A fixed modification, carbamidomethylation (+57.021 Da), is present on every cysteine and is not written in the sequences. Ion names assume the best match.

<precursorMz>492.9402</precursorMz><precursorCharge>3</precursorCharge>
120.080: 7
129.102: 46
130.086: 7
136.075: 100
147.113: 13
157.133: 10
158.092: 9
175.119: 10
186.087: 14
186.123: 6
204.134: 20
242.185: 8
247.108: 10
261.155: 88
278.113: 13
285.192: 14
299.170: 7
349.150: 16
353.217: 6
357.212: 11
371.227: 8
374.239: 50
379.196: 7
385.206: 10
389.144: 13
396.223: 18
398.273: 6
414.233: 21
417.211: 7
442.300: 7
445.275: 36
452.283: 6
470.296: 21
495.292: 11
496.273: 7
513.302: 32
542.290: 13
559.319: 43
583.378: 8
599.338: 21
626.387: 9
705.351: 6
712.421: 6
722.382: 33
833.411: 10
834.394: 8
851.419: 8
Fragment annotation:
129.10	a1
130.09	y1-NH3
136.08	immonium Y
147.11	y1
158.09	internal-NA-CO
186.09	internal-NA
186.12	y2-H2O
204.13	y2
261.16	y3
278.11	internal-YN
285.19	b2
299.17	internal-NAI
349.15	internal-YNA
357.21	y4-NH3
374.24	y4
396.22	b3-H2O
414.23	b3
417.21	y8-H2O²⁺
445.28	y5
470.30	internal-KEVL
495.29	b4-H2O
496.27	b4-NH3
513.30	b4
542.29	y6-NH3
559.32	y6
626.39	b5
705.35	y7-NH3
722.38	y7
833.41	y8-H2O
834.39	y8-NH3
851.42	y8
Best candidate: (carb)-LKEVLEYNAIGGK (confident)
Modifications: carbamylation on the N-terminus; Monoisotopic mass: 1475.7984 Da; Mass error: +0.3 ppm; Protein match: Farnesyl pyrophosphate synthase (FDPS, P14324); Position in protein: 111-123; Species: Homo sapiens; Neutral mass: 1475.799 Da

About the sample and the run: Source organism: Homo sapiens. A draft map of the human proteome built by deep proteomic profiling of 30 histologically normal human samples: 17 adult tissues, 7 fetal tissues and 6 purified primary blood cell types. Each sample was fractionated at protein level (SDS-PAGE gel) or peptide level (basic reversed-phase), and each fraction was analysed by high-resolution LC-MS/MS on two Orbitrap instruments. enzyme=trypsin. Fragmentation technique: HCD.